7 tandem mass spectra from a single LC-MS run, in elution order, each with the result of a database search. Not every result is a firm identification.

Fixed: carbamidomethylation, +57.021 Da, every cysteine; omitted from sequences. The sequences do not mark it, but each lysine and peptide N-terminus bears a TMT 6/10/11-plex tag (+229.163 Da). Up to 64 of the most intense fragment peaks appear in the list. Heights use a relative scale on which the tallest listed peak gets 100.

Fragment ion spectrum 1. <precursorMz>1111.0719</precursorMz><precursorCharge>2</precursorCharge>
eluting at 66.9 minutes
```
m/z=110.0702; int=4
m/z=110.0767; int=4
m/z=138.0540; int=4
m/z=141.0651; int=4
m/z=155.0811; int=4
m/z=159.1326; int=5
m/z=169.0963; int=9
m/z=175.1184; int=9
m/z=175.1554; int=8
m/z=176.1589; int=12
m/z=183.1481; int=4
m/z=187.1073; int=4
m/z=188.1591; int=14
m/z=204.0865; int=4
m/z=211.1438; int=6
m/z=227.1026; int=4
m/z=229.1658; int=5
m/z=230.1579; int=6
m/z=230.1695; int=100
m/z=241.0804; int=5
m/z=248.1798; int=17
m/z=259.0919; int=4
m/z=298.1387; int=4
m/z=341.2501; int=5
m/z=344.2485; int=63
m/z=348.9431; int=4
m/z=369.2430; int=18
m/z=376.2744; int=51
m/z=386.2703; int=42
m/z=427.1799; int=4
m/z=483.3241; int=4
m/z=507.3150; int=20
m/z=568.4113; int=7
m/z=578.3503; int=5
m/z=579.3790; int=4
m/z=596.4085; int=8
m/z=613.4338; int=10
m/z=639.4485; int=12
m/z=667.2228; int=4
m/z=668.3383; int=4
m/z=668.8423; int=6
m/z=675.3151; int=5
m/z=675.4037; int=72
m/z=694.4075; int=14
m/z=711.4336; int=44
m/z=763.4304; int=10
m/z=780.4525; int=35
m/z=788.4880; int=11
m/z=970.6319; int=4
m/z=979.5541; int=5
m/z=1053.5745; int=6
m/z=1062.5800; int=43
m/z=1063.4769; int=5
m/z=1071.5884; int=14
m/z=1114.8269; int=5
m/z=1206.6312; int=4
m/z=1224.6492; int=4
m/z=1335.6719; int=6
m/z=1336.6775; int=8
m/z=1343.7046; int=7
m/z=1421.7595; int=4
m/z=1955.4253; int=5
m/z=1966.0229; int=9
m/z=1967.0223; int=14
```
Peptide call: RPLDS[+79.9663]PEAEELPAMK [0.99]
Modified residues: phosphorylation on S5
Chemical formula: C88[13C]8H160N21[15N]2O32PS
Taxon: Homo sapiens
Measured neutral mass: 2220.129 Da
Order taken from the database: P6-E10
What each peak is: 230.1695 tag ion, 675.4037 y4+, 376.2744 y1+, 711.4336 b4+, 386.2703 b1+, 780.4525 b5-H3PO4+, 507.3150 y2+, 694.4075 b4-NH3+, 788.4880 y5+, 169.0963 int PA, 596.4085 b3+, 1336.6775 b10-H3PO4+ isotope, 1343.7046 y10+, 568.4113 a3+, 211.1438 int PL, 668.8423 b10-H3PO4++ isotope, 1335.6719 b10-H3PO4+, 241.0804 int EE-H2O, 578.3503 y3+, 579.3790 b3-NH3+, 1206.6312 b9-H3PO4+, 183.1481 int PL-CO, 298.1387 int PEA, 259.0919 int EE, 483.3241 b2+, 668.3383 b10-H3PO4++, 427.1799 int PEAE, 227.1026 int PE

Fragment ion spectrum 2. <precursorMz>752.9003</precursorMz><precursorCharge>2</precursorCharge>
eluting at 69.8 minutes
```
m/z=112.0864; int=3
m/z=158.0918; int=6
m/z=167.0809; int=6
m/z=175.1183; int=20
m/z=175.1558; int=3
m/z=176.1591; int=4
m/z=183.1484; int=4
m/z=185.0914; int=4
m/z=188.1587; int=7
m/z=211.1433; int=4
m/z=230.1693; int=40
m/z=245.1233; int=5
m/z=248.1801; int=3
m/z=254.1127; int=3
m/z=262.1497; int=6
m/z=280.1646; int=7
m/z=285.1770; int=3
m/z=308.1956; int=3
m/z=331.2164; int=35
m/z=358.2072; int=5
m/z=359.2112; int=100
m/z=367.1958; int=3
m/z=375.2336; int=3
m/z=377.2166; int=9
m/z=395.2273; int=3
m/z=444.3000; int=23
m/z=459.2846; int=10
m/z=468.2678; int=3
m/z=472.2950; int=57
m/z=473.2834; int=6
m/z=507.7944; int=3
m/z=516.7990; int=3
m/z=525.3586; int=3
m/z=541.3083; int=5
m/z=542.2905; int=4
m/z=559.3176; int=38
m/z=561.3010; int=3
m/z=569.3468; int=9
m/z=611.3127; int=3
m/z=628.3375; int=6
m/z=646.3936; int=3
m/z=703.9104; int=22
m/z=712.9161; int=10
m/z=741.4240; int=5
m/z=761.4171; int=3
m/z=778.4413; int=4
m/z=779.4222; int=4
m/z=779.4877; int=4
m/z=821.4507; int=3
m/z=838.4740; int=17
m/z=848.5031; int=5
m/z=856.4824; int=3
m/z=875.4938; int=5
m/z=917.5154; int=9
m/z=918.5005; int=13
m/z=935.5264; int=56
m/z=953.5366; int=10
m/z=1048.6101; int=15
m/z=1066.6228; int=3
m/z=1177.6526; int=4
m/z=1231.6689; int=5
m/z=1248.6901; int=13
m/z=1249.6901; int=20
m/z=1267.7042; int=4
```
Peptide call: ELPPLS[+79.9663]PSLSR [0.99]
Modified residues: phosphorylation on S6
Chemical formula: C61[13C]4H111N15[15N]O22P
Taxon: Homo sapiens
Measured neutral mass: 1503.786 Da
Order taken from the database: P4-L5, P7-S8
What each peak is: 359.2112 b1+, 472.2950 b2+, 935.5264 y9-H3PO4+, 230.1693 tag ion, 559.3176 y5+, 331.2164 a1+, 444.3000 a2+, 703.9104 prec-H3PO4++, 175.1183 y1+, 838.4740 y8-H3PO4+, 1048.6101 y10-H3PO4+, 569.3468 b3+, 280.1646 y5++, 628.3375 y6-H3PO4+, 167.0809 int PS-H2O, 262.1497 y2+, 158.0918 y1-NH3+, 848.5031 b6-H3PO4+, 245.1233 y2-NH3+, 358.2072 y3-NH3+, 541.3083 y5-H2O+, 741.4240 y7-H3PO4+, 185.0914 int PS, 779.4877 b5+, 542.2905 y5-NH3+, 183.1484 int LP-CO, 211.1433 int LP, 112.0864 immonium R-NH3, 308.1956 int LPP, 375.2336 y3+, 468.2678 y9-H3PO4++

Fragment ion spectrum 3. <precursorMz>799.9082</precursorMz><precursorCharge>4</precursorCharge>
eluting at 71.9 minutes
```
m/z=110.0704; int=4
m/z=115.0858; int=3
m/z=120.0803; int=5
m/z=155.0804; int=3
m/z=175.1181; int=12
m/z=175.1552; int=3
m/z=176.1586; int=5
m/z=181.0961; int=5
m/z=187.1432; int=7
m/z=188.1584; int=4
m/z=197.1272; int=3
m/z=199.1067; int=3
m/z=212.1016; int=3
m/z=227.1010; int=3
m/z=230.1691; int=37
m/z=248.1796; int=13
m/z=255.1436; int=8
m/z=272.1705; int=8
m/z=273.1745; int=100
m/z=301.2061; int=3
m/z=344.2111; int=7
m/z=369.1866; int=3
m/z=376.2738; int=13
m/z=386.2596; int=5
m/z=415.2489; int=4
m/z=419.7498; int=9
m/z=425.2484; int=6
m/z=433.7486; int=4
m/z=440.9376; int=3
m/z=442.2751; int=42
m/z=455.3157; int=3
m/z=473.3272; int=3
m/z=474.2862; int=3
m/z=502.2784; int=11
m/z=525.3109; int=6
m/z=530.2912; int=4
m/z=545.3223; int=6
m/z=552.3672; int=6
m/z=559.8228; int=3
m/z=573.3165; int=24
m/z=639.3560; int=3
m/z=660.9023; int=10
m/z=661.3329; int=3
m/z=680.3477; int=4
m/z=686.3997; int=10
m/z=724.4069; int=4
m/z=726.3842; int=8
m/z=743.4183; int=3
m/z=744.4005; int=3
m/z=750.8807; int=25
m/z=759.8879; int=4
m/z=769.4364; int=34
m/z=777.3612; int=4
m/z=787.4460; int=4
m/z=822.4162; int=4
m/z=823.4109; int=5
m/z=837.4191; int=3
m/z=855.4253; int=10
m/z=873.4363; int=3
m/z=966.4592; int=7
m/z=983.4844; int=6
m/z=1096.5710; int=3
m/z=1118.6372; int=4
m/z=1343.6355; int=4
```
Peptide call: ANSALT[+79.9663]PPKPESGLTLQESNT[+79.9663]PGLR [0.85]
Modified residues: phosphorylation on T6 and phosphorylation on T21
Chemical formula: C126[13C]8H226N34[15N]2O49P2
Taxon: Homo sapiens
Measured neutral mass: 3195.604 Da
Order taken from the database: T6-T21, P22-L24
What each peak is: 442.2751 y4+, 230.1691 tag ion, 769.4364 b6-H3PO4+, 573.3165 b4+, 175.1181 y1+, 502.2784 b3+, 660.9023 b9-H3PO4++, 686.3997 b5+, 855.4253 y8-H3PO4+, 726.3842 y7-H3PO4+, 552.3672 int PPK, 425.2484 y4-NH3+, 983.4844 y9-H3PO4+, 525.3109 y5-H3PO4+, 545.3223 a4+, 415.2489 b2+, 301.2061 b1+, 639.3560 y6-H3PO4+, 1096.5710 y10-H3PO4+, 474.2862 a3+

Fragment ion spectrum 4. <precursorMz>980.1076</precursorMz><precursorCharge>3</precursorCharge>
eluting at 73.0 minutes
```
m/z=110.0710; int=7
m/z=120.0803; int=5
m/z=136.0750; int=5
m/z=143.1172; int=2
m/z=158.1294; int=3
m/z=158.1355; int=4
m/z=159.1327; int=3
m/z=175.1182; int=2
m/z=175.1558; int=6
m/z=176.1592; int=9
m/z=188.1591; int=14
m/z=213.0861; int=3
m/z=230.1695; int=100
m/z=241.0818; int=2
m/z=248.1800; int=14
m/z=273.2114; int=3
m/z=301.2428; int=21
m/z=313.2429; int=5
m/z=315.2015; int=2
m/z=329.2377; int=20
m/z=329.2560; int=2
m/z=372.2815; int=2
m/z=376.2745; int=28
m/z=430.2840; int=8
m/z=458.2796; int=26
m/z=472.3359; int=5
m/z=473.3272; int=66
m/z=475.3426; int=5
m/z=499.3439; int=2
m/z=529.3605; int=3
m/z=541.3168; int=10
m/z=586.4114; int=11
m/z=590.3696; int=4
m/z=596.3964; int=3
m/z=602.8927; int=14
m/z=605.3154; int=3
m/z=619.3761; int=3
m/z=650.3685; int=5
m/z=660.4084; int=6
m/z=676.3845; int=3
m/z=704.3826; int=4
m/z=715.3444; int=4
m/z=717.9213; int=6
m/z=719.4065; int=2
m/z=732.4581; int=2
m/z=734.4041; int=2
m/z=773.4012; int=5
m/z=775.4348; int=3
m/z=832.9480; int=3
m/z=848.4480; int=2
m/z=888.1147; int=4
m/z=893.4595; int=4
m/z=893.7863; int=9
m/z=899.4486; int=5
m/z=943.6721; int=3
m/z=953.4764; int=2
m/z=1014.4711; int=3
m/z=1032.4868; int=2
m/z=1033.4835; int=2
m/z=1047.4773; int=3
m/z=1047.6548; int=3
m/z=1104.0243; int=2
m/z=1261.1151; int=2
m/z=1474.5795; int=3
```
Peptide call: VEM[+15.9949]YS[+79.9663]GS[+79.9663]DDDDDFNKLPK [0.60] / VEM[+15.9949]Y[+79.9663]SGS[+79.9663]DDDDDFNKLPK [0.30] / VEM[+15.9949]Y[+79.9663]S[+79.9663]GSDDDDDFNKLPK [0.10]
These differ only in where the modification sits.
Taxon: Homo sapiens
Measured neutral mass: 2937.301 Da
What each peak is for the first candidate: 230.1695 tag ion, 473.3272 y2+, 376.2745 y1+, 458.2796 b2+, 301.2428 a1+, 329.2377 b1+, 602.8927 y6++, 586.4114 y3+, 541.3168 b3-CH4SO+, 430.2840 a2+, 717.9213 y8++, 660.4084 y7++, 472.3359 y4++, 136.0750 immonium Y, 120.0803 immonium F, 704.3826 b4-CH4SO+, 529.3605 y5++, 775.4348 y9++, 619.3761 int FNK, 605.3154 b3+, 943.6721 y4+, 832.9480 y10++, 734.4041 int DFNK, 953.4764 y13-H3PO4++, 732.4581 int FNKL

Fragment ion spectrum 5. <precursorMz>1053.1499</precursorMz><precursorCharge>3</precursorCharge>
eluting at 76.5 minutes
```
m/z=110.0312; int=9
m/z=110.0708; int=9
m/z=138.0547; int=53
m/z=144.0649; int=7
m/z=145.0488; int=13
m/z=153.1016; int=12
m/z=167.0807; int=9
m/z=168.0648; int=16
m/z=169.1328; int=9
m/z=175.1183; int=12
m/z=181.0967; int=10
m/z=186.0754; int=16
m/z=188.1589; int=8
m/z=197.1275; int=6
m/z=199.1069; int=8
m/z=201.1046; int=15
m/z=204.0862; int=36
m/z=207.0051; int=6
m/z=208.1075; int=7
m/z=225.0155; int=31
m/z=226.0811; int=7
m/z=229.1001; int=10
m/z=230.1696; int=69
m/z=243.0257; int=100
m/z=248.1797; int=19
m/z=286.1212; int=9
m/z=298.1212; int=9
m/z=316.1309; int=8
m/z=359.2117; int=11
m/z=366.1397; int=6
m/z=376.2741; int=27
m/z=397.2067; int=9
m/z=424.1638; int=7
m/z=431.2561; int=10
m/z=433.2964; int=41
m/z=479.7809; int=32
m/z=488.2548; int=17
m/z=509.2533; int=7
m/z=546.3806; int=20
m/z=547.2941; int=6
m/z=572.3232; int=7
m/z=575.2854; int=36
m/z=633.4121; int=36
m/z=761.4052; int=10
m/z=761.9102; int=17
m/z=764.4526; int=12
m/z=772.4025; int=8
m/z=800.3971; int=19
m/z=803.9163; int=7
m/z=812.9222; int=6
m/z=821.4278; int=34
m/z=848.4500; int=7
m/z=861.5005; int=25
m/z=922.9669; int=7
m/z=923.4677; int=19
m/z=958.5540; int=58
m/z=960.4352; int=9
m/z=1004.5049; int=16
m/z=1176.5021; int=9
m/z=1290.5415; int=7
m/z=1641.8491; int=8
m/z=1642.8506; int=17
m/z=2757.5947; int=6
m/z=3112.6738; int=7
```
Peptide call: EESPQCSENQSS[+79.9663]PMGLEPPMSLGK [0.85] / EESPQCSENQS[+79.9663]SPMGLEPPMSLGK [0.10]
These differ only in where the modification sits.
Modified residues: phosphorylation on S12
Chemical formula: C122[13C]8H212N31[15N]2O49PS3
Taxon: Homo sapiens
Measured neutral mass: 3156.428 Da
Order taken from the database: P4-Q5, S7-E8, Q10-E17
What each peak is for the first candidate: 230.1696 tag ion, 958.5540 y7+, 433.2964 y2+, 633.4121 y4+, 575.2854 b3+, 821.4278 y14-H3PO4++, 479.7809 y7++, 376.2741 y1+, 861.5005 y6+, 546.3806 y3+, 800.3971 b5+, 488.2548 b2+, 764.4526 y5+, 359.2117 b1+, 431.2561 y6++, 960.4352 b6+, 1176.5021 b8+, 298.1212 int PMS-H2O, 286.1212 int PMG, 397.2067 int GLEP, 316.1309 int PMS, 1641.8491 y14-H3PO4+, 772.4025 a5+, 1290.5415 b9+, 547.2941 a3+

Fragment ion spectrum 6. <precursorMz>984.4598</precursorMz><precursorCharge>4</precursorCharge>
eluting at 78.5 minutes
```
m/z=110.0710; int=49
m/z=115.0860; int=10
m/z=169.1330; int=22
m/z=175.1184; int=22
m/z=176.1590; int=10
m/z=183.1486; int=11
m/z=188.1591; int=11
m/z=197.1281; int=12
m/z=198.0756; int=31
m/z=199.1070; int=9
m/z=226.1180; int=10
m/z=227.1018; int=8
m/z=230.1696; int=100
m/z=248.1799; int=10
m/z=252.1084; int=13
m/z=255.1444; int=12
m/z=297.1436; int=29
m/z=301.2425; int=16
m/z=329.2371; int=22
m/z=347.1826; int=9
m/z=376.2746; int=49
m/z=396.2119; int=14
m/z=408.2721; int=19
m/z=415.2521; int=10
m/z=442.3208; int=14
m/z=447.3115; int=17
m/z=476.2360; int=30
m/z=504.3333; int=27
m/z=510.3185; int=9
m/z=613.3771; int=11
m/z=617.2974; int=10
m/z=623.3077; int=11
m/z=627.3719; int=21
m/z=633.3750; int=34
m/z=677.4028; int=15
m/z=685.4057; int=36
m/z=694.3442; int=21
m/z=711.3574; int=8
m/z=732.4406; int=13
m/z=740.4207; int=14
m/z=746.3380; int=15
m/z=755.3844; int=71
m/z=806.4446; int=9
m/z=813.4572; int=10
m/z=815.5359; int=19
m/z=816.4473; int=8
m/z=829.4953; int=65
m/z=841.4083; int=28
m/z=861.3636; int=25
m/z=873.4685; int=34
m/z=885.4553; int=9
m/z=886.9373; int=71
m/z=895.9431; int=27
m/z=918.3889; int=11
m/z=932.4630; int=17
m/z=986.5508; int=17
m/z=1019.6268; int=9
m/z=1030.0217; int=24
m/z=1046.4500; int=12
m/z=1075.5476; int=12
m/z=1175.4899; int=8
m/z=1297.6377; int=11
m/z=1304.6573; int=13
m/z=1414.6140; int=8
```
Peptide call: EEEEDGQEGS[+79.9663]IHNLPLVTSQRPFYDGPMPTPR [0.55] / EEEEDGQEGSIHNLPLVTSQRPFY[+79.9663]DGPMPTPR [0.35]
These differ only in where the modification sits.
Taxon: Homo sapiens
Measured neutral mass: 3933.810 Da
What each peak is for the first candidate: 230.1696 tag ion, 755.3844 y7+, 110.0710 immonium H, 861.3636 b5+, 1030.0217 y18++, 175.1184 y1+, 746.3380 b4+, 1046.4500 b7+, 255.1444 y2-NH3+, 918.3889 b6+, 617.2974 b3+, 1414.6140 b11-H3PO4+, 1175.4899 b8+

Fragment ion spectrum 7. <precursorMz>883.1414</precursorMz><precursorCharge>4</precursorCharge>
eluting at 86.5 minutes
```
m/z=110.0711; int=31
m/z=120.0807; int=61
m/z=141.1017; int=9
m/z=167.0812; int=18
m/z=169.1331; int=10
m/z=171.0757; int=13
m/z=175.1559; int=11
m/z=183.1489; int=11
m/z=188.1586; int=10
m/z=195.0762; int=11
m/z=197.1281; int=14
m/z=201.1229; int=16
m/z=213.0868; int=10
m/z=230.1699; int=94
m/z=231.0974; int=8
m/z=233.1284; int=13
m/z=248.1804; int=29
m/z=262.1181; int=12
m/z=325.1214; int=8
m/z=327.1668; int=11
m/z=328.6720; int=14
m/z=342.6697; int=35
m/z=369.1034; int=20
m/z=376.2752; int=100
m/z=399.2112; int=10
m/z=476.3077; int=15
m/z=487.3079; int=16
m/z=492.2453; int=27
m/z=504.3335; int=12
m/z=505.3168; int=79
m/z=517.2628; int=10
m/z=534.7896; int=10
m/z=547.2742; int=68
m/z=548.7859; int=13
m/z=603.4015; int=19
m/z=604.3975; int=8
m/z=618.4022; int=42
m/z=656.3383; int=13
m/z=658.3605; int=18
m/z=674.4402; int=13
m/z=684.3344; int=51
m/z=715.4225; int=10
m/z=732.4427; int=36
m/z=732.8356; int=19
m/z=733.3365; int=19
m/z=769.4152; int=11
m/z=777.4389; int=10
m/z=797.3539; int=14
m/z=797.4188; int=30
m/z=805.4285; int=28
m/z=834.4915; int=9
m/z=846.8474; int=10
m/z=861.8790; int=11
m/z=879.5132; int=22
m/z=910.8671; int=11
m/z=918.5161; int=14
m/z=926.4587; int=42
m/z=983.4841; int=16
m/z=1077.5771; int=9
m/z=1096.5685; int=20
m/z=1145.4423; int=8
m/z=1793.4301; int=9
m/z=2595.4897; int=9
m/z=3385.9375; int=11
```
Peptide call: MADHLEGLS[+79.9663]S[+79.9663]DDEETSTDITNFNLEK [0.50] / MADHLEGLSS[+79.9663]DDEETS[+79.9663]TDITNFNLEK [0.05]
These differ only in where the modification sits.
Measured neutral mass: 3528.536 Da
What each peak is for the first candidate: 376.2752 y1+, 230.1699 tag ion, 505.3168 y2+, 547.2742 b3+, 120.0807 immonium F, 684.3344 b4+, 926.4587 b6+, 618.4022 y3+, 732.4427 y4+, 342.6697 b4++, 110.0711 immonium H, 797.4188 b5+, 492.2453 b7++, 879.5132 y5+, 1096.5685 b8+, 487.3079 y2-H2O+, 983.4841 b7+, 656.3383 a4+, 548.7859 b8++, 262.1181 int NF, 910.8671 b14-H3PO4++, 399.2112 b5++, 213.0868 int ET-H2O, 715.4225 y4-NH3+, 1077.5771 y7-NH3+, 231.0974 int ET

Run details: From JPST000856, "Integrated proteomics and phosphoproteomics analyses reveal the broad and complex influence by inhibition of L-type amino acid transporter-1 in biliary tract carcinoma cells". Derived from Homo sapiens. Conditions of this sample: strain: KKU-213; material: biliary tract cancer cells; extract: IMAC phosphopeptide enrichment. Peptides were produced with trypsin as the protease. The spectra were recorded on Q Exactive.